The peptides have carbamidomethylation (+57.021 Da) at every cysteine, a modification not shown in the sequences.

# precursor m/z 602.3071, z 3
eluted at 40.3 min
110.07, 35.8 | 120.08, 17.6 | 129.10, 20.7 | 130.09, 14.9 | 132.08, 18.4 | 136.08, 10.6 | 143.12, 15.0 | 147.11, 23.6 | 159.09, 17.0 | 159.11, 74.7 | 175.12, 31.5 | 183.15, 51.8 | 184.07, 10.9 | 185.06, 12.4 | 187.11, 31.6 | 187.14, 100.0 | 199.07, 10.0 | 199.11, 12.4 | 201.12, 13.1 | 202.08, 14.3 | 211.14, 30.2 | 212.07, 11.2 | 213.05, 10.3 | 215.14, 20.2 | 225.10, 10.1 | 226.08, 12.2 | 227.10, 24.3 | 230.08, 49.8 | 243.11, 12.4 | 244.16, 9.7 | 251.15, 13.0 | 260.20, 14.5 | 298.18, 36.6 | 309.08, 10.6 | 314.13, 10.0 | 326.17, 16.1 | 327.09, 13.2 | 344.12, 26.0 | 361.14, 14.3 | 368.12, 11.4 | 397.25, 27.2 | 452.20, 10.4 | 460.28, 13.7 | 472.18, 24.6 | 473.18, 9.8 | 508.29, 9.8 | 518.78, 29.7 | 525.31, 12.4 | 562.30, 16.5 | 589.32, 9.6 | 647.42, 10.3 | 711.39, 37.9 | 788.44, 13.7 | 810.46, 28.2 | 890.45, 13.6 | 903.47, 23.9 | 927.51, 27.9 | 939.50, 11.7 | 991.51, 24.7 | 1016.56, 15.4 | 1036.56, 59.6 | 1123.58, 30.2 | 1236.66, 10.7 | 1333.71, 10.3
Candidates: {"NDNQPLSPEVWQHLK": "99%"}
Formula: C80H121N23O25; Precursor error: +5.0 ppm; Share of listed intensity explained: 46%; Precursor neutral mass: 1803.899 Da; Stretches of unproven order: N1-D2
What each peak is: 1036.56 y8, 230.08 b2, 711.39 y5, 298.18 int(PLS), 110.07 immonium H, 1123.58 y9, 518.78 y8++, 810.46 y6, 397.25 y3, 344.12 b3, 472.18 b4, 147.11 y1, 129.10 y1-H2O, 159.09 immonium W, 562.30 y9++, 326.17 int(PEV), 130.09 y1-NH3, 260.20 y2, 202.08 a2, 327.09 b3-NH3, 525.31 y4, 939.50 y7, 212.07 b2-H2O, 1236.66 y10, 452.20 int(WQH), 213.05 b2-NH3, 1333.71 y11, 314.13 int(SPE), 508.29 y4-NH3

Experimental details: Digested with trypsin. MS/MS on Q Exactive, fragmentation by HCD.